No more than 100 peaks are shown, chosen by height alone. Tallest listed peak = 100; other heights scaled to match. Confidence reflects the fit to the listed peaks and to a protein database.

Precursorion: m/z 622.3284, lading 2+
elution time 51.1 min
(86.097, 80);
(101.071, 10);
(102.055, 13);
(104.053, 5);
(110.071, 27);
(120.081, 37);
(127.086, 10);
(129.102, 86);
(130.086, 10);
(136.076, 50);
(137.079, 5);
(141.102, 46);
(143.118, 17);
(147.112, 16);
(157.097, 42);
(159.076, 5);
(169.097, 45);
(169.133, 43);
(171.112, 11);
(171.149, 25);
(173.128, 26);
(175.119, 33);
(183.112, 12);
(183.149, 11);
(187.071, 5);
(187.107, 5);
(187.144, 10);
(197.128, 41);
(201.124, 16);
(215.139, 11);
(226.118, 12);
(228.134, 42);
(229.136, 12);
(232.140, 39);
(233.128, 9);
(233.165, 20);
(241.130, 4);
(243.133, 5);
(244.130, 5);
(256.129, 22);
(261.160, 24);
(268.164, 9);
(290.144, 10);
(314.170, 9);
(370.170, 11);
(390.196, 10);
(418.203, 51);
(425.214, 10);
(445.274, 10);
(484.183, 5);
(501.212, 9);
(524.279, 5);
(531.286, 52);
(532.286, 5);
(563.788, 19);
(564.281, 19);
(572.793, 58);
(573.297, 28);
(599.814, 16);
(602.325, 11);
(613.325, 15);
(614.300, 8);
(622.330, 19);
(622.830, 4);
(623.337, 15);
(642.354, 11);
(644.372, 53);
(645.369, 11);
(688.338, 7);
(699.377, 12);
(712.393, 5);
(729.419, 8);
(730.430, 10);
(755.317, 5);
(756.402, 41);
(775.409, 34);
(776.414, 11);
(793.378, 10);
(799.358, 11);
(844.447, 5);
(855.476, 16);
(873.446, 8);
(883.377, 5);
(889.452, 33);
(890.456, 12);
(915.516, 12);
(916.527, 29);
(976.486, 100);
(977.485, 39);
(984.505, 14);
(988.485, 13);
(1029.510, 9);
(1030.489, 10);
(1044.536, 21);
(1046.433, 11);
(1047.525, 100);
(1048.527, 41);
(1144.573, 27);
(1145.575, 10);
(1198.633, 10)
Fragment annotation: 175.119 y(1) +R, 232.140 y(2) +G, 418.203 y(4) +GE, 531.286 y(5) +L, 644.372 y(6) +L, 775.409 y(7) +M, 889.452 y(8) +N, 976.486 y(9) +S, 1047.525 y(10) +A, 1144.573 y(11) +P, 572.793 y(11)(2+), 197.128 b(2) +VP, 268.164 b(3) +A, 1029.510 y(10)-H2O, 1030.489 y(10)-NH3, 563.788 y(11)-H2O(2+), 564.281 y(11)-NH3(2+), 169.133 a(2), 613.325 prec-H2O(2+), 622.330 prec(2+), 141.102 internal-PA-CO, 143.118 internal-LG-CO, 159.076 internal-AS, 169.097 internal-PA, 171.112 internal-LG, 187.071 internal-GE, 256.129 internal-PAS, 370.170 internal-PASN, 501.212 internal-PASNM, 86.097 imm L/I, 102.055 imm E, 104.053 imm M, 532.286 y(5) iso1, 573.297 y(11)(2+) iso1, 622.830 prec(2+) iso1, 776.414 y(7) iso1, 890.456 y(8) iso1, 977.485 y(9) iso1, 1048.527 y(10) iso1, 1145.575 y(11) iso1
Match: VPASNMLLGEGR 99%
Elemental formula: C52H90N16O17S | Monoisotopic mass: 1242.6391 Da | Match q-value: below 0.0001
Probable co-eluting peptide: LFEVGGPPATTR/2 at m/z 622.84, with 261.160 b(2), 642.354 y(6), 699.377 y(7), 756.402 y(8), 984.505 y(10)

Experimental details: Source organism: Dreissena polymorpha. Proteins were cut into peptides with trypsin. Mass spectrometer used: Q Exactive.